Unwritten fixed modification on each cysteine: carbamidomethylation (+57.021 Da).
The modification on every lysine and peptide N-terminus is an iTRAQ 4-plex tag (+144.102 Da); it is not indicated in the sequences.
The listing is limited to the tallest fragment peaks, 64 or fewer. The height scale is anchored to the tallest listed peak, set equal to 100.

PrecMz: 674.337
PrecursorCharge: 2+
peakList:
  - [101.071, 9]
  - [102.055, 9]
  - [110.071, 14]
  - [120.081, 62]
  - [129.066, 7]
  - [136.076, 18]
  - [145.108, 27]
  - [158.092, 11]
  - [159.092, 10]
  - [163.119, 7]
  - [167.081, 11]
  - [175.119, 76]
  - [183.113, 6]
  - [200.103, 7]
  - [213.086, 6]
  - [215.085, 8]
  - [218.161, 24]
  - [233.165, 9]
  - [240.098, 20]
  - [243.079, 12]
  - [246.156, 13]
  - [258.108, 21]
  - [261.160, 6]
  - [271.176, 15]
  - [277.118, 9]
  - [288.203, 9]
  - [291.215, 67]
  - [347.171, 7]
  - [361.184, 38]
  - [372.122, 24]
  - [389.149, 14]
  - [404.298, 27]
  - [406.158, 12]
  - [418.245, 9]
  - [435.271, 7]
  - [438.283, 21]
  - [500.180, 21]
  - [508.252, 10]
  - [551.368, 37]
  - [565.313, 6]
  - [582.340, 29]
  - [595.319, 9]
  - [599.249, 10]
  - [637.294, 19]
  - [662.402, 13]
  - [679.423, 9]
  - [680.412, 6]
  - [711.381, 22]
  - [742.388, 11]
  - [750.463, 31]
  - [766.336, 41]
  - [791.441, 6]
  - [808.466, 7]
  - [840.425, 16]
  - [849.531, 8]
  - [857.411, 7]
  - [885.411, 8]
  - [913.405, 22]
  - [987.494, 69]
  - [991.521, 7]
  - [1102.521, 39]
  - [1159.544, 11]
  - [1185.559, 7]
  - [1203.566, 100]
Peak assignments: {"y(1) +R": 175.119, "y(2) +L": 288.203, "y(3) +F": 435.271, "y(4) +F": 582.340, "y(5) +E": 711.381, "y(6) +E": 840.425, "y(7) +F": 987.494, "y(8) +D": 1102.521, "b(1) +T": 246.156, "b(2) +D": 361.184, "b(3) +F": 508.252, "b(4) +E": 637.294, "b(5) +E": 766.336, "b(6) +F": 913.405, "y(1)-NH3": 158.092, "y(2)-NH3": 271.176, "y(3)-NH3": 418.245, "y(4)-NH3": 565.313, "a(1)": 218.161, "a(6)": 885.411, "internal-FL-CO": 233.165, "internal-FL": 261.160, "internal-FE": 277.118, "internal-FEE": 406.158, "E immonium": 102.055, "F immonium": 120.081, "cleaved tag": 145.108}
Best candidate: TDFEEFFLR
Assignment confidence: firm
Alternative assignments: -
Formula: C61[13C]3H90N13[15N]O18 | Calculated mass: 1346.6629 Da | Backbone bonds with an ion: 8 of 8 | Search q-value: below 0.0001 | Observed mass: 1346.659 Da | Order taken from the database: none

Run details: The biological material was derived from Mus musculus. Sample conditions: material: sperm; itraq mix: Cmtm4 knockout and wild type. Proteolysis: trypsin. Measured on Q Exactive.